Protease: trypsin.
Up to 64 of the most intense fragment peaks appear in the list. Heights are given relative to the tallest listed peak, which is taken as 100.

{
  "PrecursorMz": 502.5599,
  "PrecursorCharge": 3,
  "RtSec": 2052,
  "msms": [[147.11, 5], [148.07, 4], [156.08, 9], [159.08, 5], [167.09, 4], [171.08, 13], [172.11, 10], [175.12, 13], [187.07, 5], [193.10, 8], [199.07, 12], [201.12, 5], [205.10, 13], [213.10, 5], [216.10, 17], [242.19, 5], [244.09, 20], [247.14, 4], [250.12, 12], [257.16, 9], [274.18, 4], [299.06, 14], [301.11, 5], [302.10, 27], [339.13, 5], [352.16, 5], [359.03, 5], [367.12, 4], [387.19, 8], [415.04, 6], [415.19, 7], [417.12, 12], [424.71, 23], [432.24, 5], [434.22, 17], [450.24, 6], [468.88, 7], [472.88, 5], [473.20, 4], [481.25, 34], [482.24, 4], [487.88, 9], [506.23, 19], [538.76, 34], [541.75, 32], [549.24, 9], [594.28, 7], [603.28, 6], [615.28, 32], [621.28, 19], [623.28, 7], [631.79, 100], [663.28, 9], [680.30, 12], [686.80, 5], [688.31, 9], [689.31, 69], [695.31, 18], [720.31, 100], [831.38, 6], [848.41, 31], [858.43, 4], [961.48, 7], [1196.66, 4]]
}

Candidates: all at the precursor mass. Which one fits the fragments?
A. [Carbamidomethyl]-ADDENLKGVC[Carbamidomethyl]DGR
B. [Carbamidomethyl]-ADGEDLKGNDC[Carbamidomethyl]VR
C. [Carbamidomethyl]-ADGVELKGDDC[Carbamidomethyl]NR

[Carbamidomethyl]-ADGEDLKGNDC[Carbamidomethyl]VR (B).

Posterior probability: 0.85
Fragment assignments: 720.31: y6; 631.79: y11++; 689.31: y12++; 481.25: y8++; 538.76: y9++; 848.41: y7; 302.10: internal DGE; 424.71: y7++; 244.09: b2; 216.10: a2; 434.22: y3; 175.12: y1; 680.30: y12-H2O++; 417.12: internal DGED; 549.24: y4; 663.28: y5; 257.16: y2-NH3; 594.28: y10-H2O++; 623.28: y11-NH3++; 961.48: y8; 603.28: y10++; 831.38: y7-NH3; 187.07: internal GE; 301.11: b3; 159.08: internal GE-CO; 242.19: internal LK; 274.18: y2